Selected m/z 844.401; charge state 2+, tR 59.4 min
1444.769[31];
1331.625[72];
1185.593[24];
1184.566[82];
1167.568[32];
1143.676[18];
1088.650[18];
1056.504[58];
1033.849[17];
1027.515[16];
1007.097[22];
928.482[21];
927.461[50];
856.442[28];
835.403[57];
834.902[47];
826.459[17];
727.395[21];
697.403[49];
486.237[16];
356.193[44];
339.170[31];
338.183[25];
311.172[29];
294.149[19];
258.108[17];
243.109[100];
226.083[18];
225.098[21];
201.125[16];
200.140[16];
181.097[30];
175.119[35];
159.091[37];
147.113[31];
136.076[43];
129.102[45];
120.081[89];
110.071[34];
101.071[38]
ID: QNLFQEAEEFLYR selected as M+1
Match confidence: strong
Alternatives: -
Share of listed intensity explained: 60% | Bonds covered: 7 of 12 | From protein: Proteasome activator complex subunit 2 (PSME2, Q9UL46) | Residues: 22-34 | Neutral mass: 1686.787 Da (M+1 peak) | Stretches of unproven order: Q1-N2, A7-L11
Annotation:
a1+: 101.071
immonium F: 120.081
immonium Y: 136.076
y1+: 175.119
b2-H2O+: 225.098
b2-NH3+: 226.083
b2+: 243.109
internal-QE: 258.108
y2+: 338.183
b3-NH3+: 339.170
b3+: 356.193
b4-NH3+: 486.237
prec-H2O++: 834.902
prec-NH3++: 835.403
y7+: 927.461
y8+: 1056.504
y9+: 1184.566
y10+: 1331.625

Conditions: Sample species: Homo sapiens. The proteins had been digested by trypsin. Dissociation method: HCD.